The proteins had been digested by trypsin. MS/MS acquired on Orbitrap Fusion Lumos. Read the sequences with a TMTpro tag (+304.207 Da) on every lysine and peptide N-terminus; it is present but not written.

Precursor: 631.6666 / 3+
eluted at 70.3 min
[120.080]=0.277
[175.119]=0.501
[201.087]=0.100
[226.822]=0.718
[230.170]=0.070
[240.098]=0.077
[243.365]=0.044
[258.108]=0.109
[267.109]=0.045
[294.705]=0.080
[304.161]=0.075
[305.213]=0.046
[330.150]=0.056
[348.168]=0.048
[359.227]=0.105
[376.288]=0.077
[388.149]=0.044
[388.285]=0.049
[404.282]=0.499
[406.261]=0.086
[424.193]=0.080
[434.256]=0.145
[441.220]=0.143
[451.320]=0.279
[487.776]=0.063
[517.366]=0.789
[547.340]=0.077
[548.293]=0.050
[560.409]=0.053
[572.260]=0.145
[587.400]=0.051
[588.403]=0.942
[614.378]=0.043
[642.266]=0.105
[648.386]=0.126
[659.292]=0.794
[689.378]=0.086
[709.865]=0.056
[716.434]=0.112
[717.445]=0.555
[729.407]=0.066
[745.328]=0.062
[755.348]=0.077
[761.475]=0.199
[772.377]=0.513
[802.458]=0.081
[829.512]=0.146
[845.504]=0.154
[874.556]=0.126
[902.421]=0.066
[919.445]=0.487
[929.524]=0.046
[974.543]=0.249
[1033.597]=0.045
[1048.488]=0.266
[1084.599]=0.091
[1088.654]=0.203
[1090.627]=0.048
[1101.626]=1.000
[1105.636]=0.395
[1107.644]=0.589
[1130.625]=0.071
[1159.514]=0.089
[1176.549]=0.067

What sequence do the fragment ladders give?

The precursor m/z of 631.6666 at charge 3+ translates to a neutral mass of 1891.978 Da.

y series, C-terminal residue first, counted from water plus a proton (19.018):
y1 175.119: +156.101 = R
y2 304.161: +129.042 = E
y3 441.220: +137.059 = H
y4 572.260: +131.040 = M
y5 659.292: +87.032 = S
y6 772.377: +113.085 = L/I
y7 919.445: +147.068 = F
y8 1048.488: +129.043 = E
y9 1176.549: +128.061 = Q
The gap from the last y ion to the whole peptide (MH+) is 716.44, which corresponds to a gap, left open

b ions read from the N-terminal end; the starting point is a proton (1.007):
b1 404.282: +403.275 = V with the terminal +304.21
b2 517.366: +113.084 = L/I
b3 588.403: +71.037 = A
b4 717.445: +129.042 = E
b5 845.504: +128.059 = Q
b6 974.543: +129.039 = E

The match is the peptide VLAEQEFLSMHER. Its calculated mass is 1891.979 Da. The ladders do not distinguish L from I.

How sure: 0.99
Identified fragments: 120.080: imm F | 175.119: y1+ | 201.087: internal-AE | 240.098: internal-EQ-H2O | 258.108: internal-EQ | 267.109: internal-HE | 304.161: y2+ | 305.213: intact tag | 330.150: y5++ | 376.288: a1+ | 404.282: b1+ | 424.193: y3-NH3+ | 441.220: y3+ | 517.366: b2+ | 560.409: a3+ | 572.260: y4+ | 588.403: b3+ | 642.266: y5-NH3+ | 659.292: y5+ | 717.445: b4+ | 755.348: y6-NH3+ | 772.377: y6+ | 845.504: b5+ | 902.421: y7-NH3+ | 919.445: y7+ | 974.543: b6+ | 1048.488: y8+ | 1159.514: y9-NH3+ | 1176.549: y9+